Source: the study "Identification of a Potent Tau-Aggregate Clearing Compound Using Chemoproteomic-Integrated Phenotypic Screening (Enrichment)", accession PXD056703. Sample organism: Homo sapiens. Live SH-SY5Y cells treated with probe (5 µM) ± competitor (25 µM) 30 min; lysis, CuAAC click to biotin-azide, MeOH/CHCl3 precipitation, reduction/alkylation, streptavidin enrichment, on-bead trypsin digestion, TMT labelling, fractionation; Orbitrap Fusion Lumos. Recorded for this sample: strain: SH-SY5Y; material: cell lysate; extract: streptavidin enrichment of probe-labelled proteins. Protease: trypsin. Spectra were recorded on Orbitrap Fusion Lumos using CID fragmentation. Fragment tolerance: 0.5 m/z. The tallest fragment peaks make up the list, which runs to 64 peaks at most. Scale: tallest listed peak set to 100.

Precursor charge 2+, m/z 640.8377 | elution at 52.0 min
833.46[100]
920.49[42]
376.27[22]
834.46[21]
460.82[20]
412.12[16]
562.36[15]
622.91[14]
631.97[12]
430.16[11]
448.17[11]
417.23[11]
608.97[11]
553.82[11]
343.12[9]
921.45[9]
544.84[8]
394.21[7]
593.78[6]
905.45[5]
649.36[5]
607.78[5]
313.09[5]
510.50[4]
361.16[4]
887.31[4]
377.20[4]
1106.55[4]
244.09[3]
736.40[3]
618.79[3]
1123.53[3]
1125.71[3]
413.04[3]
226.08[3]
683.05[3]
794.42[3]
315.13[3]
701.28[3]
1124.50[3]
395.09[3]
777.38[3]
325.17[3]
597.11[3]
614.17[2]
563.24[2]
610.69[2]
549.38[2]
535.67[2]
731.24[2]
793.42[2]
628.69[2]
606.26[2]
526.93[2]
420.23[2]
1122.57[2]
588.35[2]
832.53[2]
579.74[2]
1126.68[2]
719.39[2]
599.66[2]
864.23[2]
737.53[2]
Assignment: SSSVSPSSWK(tmt)
Reliability: high
Mods: a TMT 6/10/11-plex tag on K10
Chemical formula: C53[13C]4H90N13[15N]O19
Matched intensity: 71%
Bonds covered: 7 of 9
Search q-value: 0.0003
Protein match: Chromosome alignment-maintaining phosphoprotein 1 (CHAMP1, Q96JM3)
Protein positions: 372-381
Protein's organism: Homo sapiens
Residues the ladder does not order: S3-V4
Explained peaks:
833.46[100] (y5)
920.49[42] (y6)
376.27[22] (y1)
834.46[21] (y5 iso1)
460.82[20] (y6^2)
412.12[16] (?)
562.36[15] (y2)
622.91[14] (?)
631.97[12] (parent-H2O^2)
430.16[11] (b5-H2O)
448.17[11] (b5)
417.23[11] (y5^2)
608.97[11] (?)
553.82[11] (y8^2)
343.12[9] (b4-H2O)
921.45[9] (y6 iso1)
544.84[8] (y8-H2O^2)
394.21[7] (?)
593.78[6] (?)
905.45[5] (b9)
649.36[5] (y3)
607.78[5] (?)
313.09[5] (?)
510.50[4] (?)
361.16[4] (b4)
887.31[4] (b9-H2O)
377.20[4] (y1 iso1)
1106.55[4] (y8)
244.09[3] (b3-H2O)
736.40[3] (y4)
618.79[3] (?)
1123.53[3] (?)
1125.71[3] (?)
413.04[3] (?)
226.08[3] (?)
683.05[3] (?)
794.42[3] (?)
315.13[3] (?)
701.28[3] (b8-H2O)
1124.50[3] (?)
395.09[3] (?)
777.38[3] (?)
325.17[3] (?)
597.11[3] (?)
614.17[2] (b7-H2O)
563.24[2] (y2 iso1)
610.69[2] (?)
549.38[2] (?)
535.67[2] (?)
731.24[2] (?)
793.42[2] (?)
628.69[2] (?)
606.26[2] (?)
526.93[2] (?)
420.23[2] (a5)
1122.57[2] (?)
588.35[2] (?)
832.53[2] (?)
579.74[2] (?)
1126.68[2] (?)
719.39[2] (?)
599.66[2] (?)
864.23[2] (?)
737.53[2] (y4 iso1)